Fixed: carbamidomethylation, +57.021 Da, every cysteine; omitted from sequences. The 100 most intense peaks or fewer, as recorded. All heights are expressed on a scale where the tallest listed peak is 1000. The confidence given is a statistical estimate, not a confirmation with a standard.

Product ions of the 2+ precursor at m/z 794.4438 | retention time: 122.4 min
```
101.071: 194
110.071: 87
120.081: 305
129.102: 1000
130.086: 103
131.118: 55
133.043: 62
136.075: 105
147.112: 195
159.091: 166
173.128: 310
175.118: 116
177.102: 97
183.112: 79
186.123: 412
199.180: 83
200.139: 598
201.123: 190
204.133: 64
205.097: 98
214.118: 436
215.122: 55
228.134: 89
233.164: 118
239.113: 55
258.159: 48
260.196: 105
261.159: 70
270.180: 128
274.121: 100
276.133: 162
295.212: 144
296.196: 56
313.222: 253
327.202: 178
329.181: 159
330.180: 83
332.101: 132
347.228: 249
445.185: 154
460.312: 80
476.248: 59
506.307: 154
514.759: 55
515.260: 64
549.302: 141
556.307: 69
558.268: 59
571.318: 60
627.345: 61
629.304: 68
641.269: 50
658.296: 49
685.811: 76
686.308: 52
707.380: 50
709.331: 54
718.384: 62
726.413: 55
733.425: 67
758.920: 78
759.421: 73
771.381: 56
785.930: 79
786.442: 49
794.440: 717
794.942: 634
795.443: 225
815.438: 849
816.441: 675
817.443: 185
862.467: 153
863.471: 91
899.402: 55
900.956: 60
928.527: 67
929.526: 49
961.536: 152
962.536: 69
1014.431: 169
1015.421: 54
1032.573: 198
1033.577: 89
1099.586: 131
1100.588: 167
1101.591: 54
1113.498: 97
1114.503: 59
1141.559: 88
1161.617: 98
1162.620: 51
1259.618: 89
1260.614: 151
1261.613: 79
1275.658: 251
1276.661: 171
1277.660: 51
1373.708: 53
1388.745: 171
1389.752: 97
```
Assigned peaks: 129.102: y1-H2O, 130.086: y1-NH3, 133.043: imm C(cam), 147.112: y1, 183.112: b2-NH3, 200.139: b2, 260.196: y2, 295.212: b3-H2O, 296.196: b3-NH3, 313.222: b3, 347.228: y3, 460.312: y4, 556.307: b5, 627.345: b6, 726.413: b7, 733.425: y6, 758.920: y13^2, 759.421: y13^2 M+1, 785.930: precursor-NH3^2, 794.440: precursor^2, 794.942: precursor^2 M+1, 795.443: precursor^2 M+2, 862.467: y7, 863.471: y7 M+1, 961.536: y8, 962.536: y8 M+1, 1032.573: y9, 1033.577: y9 M+1, 1161.617: y10, 1162.620: y10 M+1, 1275.658: y11, 1276.661: y11 M+1, 1277.660: y11 M+2, 1388.745: y12, 1389.752: y12 M+1
Peptide call: AKINEAVECLLSLK, probability 0.99
PTMs: only the fixed ones | Intensity explained: 44% | Source protein: Bifunctional glutamate/proline--tRNA ligase (EPRS1, P07814) | Taxon: Homo sapiens | Precursor neutral mass: 1586.873 Da

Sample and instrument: This sample is of Homo sapiens origin. Sample details: method: strong cation exchange fractionation; extract: strong cation exchange peptide fraction; fraction: SCX fraction X. Peptides were generated by digestion with trypsin. Fragmentation method: HCD.